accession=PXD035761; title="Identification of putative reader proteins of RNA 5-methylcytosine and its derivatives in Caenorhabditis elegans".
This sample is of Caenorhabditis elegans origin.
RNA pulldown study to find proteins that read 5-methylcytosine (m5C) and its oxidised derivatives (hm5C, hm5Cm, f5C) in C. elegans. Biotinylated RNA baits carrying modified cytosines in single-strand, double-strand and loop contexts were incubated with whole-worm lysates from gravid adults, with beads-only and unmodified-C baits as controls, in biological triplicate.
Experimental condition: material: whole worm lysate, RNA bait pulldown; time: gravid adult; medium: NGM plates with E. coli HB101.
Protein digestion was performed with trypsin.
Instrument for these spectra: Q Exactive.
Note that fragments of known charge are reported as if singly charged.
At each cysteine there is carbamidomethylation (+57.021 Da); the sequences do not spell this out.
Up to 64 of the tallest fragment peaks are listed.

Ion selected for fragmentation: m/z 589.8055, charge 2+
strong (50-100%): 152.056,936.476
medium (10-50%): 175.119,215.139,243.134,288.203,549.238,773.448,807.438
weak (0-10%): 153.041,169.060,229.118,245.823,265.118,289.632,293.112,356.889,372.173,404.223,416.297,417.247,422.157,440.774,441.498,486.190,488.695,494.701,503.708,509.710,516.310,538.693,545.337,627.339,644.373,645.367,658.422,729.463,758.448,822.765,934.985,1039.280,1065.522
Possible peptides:
1. LEEYQVELR (99%)
Modifications: none
Chemical formula: C52H83N13O18
Share of listed intensity explained: 51%
Bond coverage: 8 of 8
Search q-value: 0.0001
Protein's organism: Caenorhabditis elegans
Measured neutral mass: 1177.596 Da
Order not shown by the fragments: none
Peak assignments: y1 at 175.119; y2 at 288.203; y3 at 417.247; y4 at 516.310; y5 at 644.373; y6 at 807.438; y6++ at 404.223; y7 at 936.476; y8 at 1065.522; b2 at 243.134; b3 at 372.173; y5-NH3 at 627.339; a2 at 215.139; int. VE at 229.118; int. EY-CO at 265.118; int. EY at 293.112; int. EEY at 422.157